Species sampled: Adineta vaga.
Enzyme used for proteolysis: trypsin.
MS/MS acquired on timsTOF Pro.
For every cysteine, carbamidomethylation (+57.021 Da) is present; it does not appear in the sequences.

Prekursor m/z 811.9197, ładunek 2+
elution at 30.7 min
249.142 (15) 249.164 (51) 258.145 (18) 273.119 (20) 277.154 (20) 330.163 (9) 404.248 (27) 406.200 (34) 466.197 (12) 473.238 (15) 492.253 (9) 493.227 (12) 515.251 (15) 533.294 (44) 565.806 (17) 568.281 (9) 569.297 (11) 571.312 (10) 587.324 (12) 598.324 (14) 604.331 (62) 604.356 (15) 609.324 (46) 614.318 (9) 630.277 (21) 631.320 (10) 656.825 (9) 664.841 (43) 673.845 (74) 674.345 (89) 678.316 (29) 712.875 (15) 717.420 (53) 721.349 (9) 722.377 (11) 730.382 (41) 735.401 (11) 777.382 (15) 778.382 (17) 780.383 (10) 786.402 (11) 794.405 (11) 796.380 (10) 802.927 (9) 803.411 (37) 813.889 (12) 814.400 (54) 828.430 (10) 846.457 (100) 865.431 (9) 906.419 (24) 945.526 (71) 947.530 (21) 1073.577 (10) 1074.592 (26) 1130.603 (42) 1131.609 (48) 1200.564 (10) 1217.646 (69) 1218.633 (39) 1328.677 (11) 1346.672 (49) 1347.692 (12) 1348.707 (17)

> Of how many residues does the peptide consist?
It has 14 residues.

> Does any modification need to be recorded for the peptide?
None.

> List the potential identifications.
YLESGQVELAEKEK
Confidence: 99%
Next best: none found

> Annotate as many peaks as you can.
a2 = 249.16, y2-H2O = 258.15, int. SGQ = 273.12, b2 = 277.15, y3 = 404.25, b3 = 406.20, b4 = 493.23, y4 = 533.29, y10++ = 565.81, y5 = 604.33, y11++ = 609.32, y12-H2O++ = 664.84, y12++ = 673.85, b12++ = 674.35, b6 = 678.32, y6 = 717.42, y13++ = 730.38, b7 = 777.38, p-H2O++ = 802.93, p-NH3++ = 803.41, y7-H2O = 828.43, y7 = 846.46, b8 = 906.42, y8 = 945.53, y9 = 1073.58, y10 = 1130.60, y10 M+1 = 1131.61, y11 = 1217.65, y12-H2O = 1328.68, y12 = 1346.67, b12 = 1347.69, b12 M+1 = 1348.71

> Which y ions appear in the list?
y3, y4, y5, y6, y7, y8, y9, y10, y11, y12 and y13.

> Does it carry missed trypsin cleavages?
The enzyme failed to cut after K12, giving a count of 1.